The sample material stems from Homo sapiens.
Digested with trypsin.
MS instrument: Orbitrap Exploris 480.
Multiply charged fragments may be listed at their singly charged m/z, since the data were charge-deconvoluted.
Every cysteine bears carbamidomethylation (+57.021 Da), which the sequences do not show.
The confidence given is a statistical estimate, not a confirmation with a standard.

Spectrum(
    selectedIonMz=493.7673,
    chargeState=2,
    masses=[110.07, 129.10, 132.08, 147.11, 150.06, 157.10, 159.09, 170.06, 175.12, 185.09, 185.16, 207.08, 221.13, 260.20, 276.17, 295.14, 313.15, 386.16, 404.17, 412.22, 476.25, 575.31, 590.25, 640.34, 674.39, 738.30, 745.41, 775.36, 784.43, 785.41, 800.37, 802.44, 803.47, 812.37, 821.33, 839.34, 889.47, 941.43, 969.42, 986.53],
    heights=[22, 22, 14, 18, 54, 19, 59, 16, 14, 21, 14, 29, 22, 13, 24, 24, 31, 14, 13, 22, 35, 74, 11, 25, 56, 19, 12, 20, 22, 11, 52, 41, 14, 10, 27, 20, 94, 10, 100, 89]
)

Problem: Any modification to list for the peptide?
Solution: No, there is none to report.

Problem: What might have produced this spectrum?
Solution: PSQVVAETR 99%

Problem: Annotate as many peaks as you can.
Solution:
157.10	a2
175.12	y1
185.09	b2
276.17	y2
295.14	b3-H2O
313.15	b3
412.22	b4
476.25	y4
575.31	y5
784.43	y7-H2O
785.41	y7-NH3
802.44	y7
889.47	y8
986.53	precursor

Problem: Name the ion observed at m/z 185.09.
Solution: m/z: 185.09 | Ion: b2 | Description: the first 2 residues (PS), charge 1+

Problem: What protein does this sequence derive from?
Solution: Elongation factor 2 (EEF2, P13639), residues 831 to 839.

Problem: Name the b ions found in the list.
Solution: b2, b3 and b4.

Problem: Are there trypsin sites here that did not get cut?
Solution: Missed cleavages: none.